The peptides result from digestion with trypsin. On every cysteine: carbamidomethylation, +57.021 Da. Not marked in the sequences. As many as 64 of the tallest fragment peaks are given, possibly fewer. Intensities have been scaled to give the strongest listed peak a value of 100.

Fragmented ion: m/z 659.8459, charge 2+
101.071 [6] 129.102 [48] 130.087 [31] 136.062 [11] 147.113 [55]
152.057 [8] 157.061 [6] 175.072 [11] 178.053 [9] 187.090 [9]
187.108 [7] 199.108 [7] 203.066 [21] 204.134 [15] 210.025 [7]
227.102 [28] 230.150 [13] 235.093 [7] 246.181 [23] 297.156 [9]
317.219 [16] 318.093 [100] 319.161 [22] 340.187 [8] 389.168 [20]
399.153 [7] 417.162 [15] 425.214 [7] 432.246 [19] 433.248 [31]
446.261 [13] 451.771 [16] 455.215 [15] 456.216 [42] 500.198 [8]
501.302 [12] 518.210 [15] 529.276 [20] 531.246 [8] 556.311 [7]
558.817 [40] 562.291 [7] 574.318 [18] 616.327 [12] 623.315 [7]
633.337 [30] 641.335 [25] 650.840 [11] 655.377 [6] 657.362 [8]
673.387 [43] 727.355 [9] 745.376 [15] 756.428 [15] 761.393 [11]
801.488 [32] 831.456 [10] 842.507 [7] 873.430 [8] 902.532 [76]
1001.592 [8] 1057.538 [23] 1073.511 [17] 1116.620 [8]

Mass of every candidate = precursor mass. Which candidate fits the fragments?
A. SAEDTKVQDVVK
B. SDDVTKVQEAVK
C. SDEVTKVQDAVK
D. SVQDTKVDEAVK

B fits best. b and y ions matched: 4 for A, 21 for B, 9 for C and 9 for D.

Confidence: 99%
Annotation: 318.093: b3+, 902.532: y8+, 147.113: y1+, 129.102: y1-H2O+, 673.387: y6+, 558.817: y10++, 801.488: y7+, 130.087: y1-NH3+, 246.181: y2+, 203.066: b2+, 389.168: a4+, 574.318: y5+, 1073.511: b10+, 451.771: y8++, 317.219: y3+, 518.210: b5+, 745.376: b7+, 417.162: b4+, 230.150: int TK, 446.261: y4+, 501.302: y9++, 616.327: y11++, 650.840: prec-H2O++, 175.072: a2+, 727.355: b7-H2O+, 1116.620: y10+, 500.198: b5-H2O+, 873.430: b8+, 1001.592: y9+, 556.311: y5-H2O+, 399.153: b4-H2O+, 101.071: Q immonium, 655.377: y6-H2O+